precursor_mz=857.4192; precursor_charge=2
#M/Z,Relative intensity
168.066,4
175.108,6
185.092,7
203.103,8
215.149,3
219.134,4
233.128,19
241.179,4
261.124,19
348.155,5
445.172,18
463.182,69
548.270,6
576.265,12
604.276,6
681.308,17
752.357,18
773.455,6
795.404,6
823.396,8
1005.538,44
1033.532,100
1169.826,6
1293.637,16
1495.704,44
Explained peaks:
ion	m/z
y2	219.134
y6	681.308
b2	203.103
b6	752.357
b7	823.396
b9	1033.532
b11	1293.637
b13	1495.704
b2-H2O	185.092
a2	175.108
a7	795.404
a9	1005.538
int PY-CO	233.128
int PY	261.124
int PYS	348.155
int PYSD	463.182
int PYSDI	576.265
Putative peptide: TTETYRAPLPYSDIS
Assignment confidence: highly likely, 90%
Chemical formula: C76H116N18O27
Matched intensity: 88%
Species: Mus musculus
Precursor neutral mass: 1712.824 Da
Stretches of unproven order: E3-R6, P8-L9, P10-Y11, S12-D13, I14-S15

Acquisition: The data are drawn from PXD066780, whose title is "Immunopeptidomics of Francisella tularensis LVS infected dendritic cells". The study identifies MHC class II peptides from Francisella tularensis presented by mouse bone marrow-derived dendritic cells infected with the LVS strain or its dsbA deletion mutant, with lipopolysaccharide-stimulated uninfected cells as controls. It also compares the proteomes of in vitro cultured LVS and LVS dsbA mutant bacteria by label-free quantitation. Proteolytic digestion was not part of the sample preparation. Instrument: Q Exactive.